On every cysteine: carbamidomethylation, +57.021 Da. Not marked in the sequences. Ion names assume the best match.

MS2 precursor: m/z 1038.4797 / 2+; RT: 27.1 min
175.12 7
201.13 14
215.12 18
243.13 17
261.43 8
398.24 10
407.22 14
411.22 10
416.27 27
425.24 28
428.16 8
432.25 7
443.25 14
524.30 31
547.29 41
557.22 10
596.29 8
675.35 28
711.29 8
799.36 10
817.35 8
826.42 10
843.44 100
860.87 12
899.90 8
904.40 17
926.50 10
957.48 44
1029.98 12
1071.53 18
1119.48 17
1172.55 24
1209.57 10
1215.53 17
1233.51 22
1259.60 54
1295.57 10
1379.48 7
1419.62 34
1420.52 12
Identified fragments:
175.12  y1
416.27  y3
547.29  y4
675.35  y5
843.44  y7
957.48  y8
1071.53  y9
1172.55  y10
1259.60  y11
1419.62  y12
860.87  y15^2+
243.13  b2
443.25  b4
817.35  b7
904.40  b8
1119.48  b10
1233.51  b11
826.42  y7-NH3
425.24  b4-H2O
524.30  b5-H2O
799.36  b7-H2O
1215.53  b11-H2O
1029.98  parent-NH3^2+
Best hit: EILSVDCSTNNPAQMQLR
Confidence: secure, 99%
Modifications: only the fixed ones
Chemical formula: C84H142N26O31S2
Calculated mass: 2074.9776 Da
Bond coverage: 13 of 17
Protein: Clusterin (Clusterin, A0A5N4CB25)
Stretches of unproven order: E1-I2, V5-D6, P12-A13, Q16-L17

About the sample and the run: organism=Camelus dromedarius. The study examines how dromedary camel cells tolerate heat by applying acute and chronic heat shock and profiling the proteome. Recorded for this sample: material: cells. The protease used was trypsin. Mass spectrometer: TripleTOF 5600.